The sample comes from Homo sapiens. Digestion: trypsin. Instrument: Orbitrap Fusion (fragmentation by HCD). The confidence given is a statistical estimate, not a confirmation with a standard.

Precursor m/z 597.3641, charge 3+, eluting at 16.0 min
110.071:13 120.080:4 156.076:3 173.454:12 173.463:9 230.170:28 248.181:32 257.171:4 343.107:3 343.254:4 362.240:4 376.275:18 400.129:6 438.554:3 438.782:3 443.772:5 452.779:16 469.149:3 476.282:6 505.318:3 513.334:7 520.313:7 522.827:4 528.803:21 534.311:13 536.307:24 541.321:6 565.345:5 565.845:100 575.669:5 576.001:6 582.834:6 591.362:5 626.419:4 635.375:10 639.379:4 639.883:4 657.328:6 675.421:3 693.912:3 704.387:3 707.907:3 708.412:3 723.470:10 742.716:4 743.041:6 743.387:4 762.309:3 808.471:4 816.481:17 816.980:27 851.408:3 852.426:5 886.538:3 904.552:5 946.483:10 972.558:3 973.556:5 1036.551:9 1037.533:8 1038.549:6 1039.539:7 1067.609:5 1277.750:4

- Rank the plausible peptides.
  [TMT6plex]-SK[TMT6plex]TEYPLHK[TMT6plex] [99%]

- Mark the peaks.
  y1: 376.275
y2: 513.334
y2++: 257.171
y3: 626.419
y4: 723.470
y4++: 362.240
y5: 886.538
y5++: 443.772
b4: 904.552
b4++: 452.779
b5: 1067.609
b5++: 534.311
b6++: 582.834
b7: 1277.750
b7++: 639.379
b8++: 707.907
prec-H2O+++: 591.362
imm(H): 110.071
cleaved tag: 230.170
b7++ iso1: 639.883
b8++ iso1: 708.412

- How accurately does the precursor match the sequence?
  The theoretical value, m/z 597.3642, yields a relative error of -0.1 ppm.